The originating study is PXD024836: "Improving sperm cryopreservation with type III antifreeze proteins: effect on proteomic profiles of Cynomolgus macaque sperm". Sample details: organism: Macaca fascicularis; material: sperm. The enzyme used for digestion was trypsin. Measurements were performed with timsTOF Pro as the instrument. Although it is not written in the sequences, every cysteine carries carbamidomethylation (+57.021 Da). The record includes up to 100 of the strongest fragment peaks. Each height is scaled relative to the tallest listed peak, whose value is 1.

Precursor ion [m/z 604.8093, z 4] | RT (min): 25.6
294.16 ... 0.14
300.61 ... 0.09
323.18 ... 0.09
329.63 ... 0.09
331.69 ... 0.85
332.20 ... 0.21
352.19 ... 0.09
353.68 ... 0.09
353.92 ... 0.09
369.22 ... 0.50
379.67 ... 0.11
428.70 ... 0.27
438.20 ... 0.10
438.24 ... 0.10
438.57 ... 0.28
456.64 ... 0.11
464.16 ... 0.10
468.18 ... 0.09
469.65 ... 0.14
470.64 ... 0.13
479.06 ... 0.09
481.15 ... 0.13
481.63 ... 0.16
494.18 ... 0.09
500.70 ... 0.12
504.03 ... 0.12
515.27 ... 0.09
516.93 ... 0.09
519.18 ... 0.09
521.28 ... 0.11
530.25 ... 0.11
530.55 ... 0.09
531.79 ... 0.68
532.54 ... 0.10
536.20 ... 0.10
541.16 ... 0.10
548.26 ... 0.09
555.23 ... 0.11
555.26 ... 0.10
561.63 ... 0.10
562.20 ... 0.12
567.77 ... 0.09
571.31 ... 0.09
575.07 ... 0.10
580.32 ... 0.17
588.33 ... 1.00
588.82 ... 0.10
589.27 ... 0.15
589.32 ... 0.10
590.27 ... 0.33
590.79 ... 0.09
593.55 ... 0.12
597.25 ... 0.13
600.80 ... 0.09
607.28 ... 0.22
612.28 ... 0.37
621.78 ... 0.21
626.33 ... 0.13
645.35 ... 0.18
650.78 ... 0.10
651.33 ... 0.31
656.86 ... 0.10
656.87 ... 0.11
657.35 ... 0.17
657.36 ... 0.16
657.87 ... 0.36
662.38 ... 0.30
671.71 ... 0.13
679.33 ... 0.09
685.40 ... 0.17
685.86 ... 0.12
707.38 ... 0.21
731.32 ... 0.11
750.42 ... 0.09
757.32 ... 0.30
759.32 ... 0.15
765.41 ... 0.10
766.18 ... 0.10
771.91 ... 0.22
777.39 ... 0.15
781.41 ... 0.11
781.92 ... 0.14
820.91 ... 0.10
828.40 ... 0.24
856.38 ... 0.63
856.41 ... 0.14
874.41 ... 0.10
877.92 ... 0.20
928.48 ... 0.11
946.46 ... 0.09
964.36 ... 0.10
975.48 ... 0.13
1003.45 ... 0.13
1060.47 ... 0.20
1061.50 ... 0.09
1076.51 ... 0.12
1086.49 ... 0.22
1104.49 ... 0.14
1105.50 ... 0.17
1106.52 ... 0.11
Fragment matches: y3 369.22; y5 662.38; y5^2+ 331.69; y9^2+ 531.79; y10^2+ 588.33; y11^2+ 656.86; y11^3+ 438.24; y12^2+ 707.38; y18^4+ 532.54; b5^2+ 329.63; b6 757.32; b7 856.38; b7^2+ 428.70; b8 1003.45; b9 1104.49; b15^2+ 877.92; b16^2+ 946.46; y3-17 352.19; y5-17 645.35; y5-17^2+ 323.18; y13-18^2+ 771.91; b9-18 1086.49; b10-18^2+ 612.28; a7 828.40; a9 1076.51; y11^2+ isotope 657.36; b9 isotope 1105.50
Interpretation: CEDRPVVFTHLLTADHRPPR, 99%
Mods: only the fixed ones; Chemical formula: C105H166N34O30S; Calculated mass: 2415.2230 Da; Precursor error: -6.2 ppm; Bond coverage: 11 of 19; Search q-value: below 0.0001; Order not shown by the fragments: C1-E2, D3-P5, L12-D15, P18-R20